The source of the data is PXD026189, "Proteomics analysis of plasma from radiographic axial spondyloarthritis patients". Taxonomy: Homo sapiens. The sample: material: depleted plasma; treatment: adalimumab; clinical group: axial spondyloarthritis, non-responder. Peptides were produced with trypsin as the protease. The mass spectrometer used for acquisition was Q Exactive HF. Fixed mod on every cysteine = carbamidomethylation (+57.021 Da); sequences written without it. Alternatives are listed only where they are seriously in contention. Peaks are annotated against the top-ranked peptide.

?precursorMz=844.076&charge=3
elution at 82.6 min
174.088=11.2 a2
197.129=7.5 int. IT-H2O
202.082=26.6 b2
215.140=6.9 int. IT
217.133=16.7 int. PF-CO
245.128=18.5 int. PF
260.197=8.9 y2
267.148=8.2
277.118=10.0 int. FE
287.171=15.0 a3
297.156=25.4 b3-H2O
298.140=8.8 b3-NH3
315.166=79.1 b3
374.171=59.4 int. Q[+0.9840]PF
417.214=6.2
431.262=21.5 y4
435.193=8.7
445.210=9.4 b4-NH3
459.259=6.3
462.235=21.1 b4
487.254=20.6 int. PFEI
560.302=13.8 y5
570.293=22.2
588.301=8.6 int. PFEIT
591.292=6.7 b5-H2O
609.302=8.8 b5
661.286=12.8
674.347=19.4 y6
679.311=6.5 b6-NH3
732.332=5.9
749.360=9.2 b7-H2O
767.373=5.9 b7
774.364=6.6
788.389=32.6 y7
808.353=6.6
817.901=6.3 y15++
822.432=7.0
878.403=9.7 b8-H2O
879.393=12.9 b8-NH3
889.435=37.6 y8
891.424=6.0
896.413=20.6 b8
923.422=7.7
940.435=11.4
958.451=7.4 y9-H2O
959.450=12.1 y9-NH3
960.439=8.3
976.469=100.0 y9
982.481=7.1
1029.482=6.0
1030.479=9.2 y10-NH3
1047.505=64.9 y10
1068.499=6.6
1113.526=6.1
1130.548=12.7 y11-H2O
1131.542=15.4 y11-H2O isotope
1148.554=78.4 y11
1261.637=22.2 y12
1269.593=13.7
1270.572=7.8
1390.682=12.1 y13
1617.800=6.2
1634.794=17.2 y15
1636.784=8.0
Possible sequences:
  NSLFFSAQ[+0.9840]PFEITASTNNEGNLK (almost certain, 99%)
Source protein: Apolipoprotein B-100 (APOB, P04114)
Precursor neutral mass: 2529.206 Da
Order not fixed by the main ion series: N1-S2, S6-A7, P9-F10, G20-N21, L22-K23